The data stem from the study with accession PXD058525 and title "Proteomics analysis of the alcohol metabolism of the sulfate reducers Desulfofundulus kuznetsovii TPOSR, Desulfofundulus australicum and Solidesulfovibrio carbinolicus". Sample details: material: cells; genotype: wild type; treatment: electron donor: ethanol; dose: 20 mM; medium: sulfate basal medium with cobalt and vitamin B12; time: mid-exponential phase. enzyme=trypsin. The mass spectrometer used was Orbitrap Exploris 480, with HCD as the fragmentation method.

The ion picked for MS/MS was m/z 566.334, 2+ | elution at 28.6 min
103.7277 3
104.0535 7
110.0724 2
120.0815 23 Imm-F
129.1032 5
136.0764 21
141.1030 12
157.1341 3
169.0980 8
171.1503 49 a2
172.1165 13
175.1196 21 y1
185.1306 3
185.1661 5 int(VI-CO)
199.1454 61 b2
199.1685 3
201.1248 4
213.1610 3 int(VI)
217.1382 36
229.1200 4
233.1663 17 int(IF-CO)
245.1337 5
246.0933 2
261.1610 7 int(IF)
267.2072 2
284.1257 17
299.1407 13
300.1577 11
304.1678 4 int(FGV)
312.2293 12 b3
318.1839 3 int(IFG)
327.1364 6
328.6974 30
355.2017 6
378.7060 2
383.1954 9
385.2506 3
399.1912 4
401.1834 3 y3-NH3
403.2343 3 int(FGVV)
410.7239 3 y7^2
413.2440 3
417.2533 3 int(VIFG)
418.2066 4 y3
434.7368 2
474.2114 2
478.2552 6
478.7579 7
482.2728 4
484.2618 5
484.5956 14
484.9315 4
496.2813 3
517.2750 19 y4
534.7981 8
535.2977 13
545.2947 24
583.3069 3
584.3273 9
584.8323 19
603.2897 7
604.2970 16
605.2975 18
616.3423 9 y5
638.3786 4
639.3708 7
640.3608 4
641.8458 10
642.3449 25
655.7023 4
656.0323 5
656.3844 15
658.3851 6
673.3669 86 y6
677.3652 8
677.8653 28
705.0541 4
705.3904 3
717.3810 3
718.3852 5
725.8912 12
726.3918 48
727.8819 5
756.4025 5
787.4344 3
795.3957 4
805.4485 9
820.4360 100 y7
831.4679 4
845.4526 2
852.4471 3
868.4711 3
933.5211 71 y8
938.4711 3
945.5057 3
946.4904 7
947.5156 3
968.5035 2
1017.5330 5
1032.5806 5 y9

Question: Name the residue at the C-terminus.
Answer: R, that is, arginine.

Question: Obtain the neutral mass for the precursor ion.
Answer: Neutral mass: 1130.653 Da; formula: (m/z − 1.00728) × 2.

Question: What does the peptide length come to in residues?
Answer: It contains 10 residues.

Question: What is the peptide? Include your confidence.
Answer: VVIFGVVNER
Match probability: 99%
Could also be: none

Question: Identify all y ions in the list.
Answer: y1, y3, y4, y5, y6, y7, y8 and y9.

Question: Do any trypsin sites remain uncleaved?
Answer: None present.

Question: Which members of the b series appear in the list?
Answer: b2 and b3.

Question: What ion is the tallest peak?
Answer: m/z 820.4360 = y7; the last 7 residues (FGVVNER), charge 1+.